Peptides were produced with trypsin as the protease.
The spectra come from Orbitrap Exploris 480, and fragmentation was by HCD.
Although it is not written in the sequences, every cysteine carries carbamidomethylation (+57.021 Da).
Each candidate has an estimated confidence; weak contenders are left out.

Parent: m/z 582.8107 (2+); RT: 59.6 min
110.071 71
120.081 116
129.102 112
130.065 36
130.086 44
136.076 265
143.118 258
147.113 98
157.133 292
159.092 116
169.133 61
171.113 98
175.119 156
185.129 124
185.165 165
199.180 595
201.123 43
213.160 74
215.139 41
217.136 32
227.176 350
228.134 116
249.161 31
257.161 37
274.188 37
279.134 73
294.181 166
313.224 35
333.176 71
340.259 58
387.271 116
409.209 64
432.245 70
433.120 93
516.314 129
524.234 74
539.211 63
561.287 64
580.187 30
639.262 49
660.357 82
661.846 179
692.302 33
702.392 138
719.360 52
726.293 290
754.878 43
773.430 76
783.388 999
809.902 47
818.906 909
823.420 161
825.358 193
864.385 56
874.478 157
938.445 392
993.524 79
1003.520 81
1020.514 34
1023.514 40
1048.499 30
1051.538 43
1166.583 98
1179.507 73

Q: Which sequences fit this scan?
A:
1) IILVSDDDFK (high)

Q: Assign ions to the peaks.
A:
F immonium 120.081
y1-H2O+ 129.102
y1-NH3+ 130.086
y1+ 147.113
a2+ 199.180
b2+ 227.176
y2+ 294.181
b3+ 340.259
y3+ 409.209
internal-SDDD 433.120
y4+ 524.234
y5+ 639.262
y6+ 726.293
y7+ 825.358
y8+ 938.445
y9+ 1051.538
Likely also present: GLGLYVEVGEK, charge 2, m/z 582.32; its peaks: b2+ 171.113, b3+ 228.134, y3+ 333.176, y4+ 432.245, y5+ 561.287, y6+ 660.357, y7+ 823.420, y9+ 993.524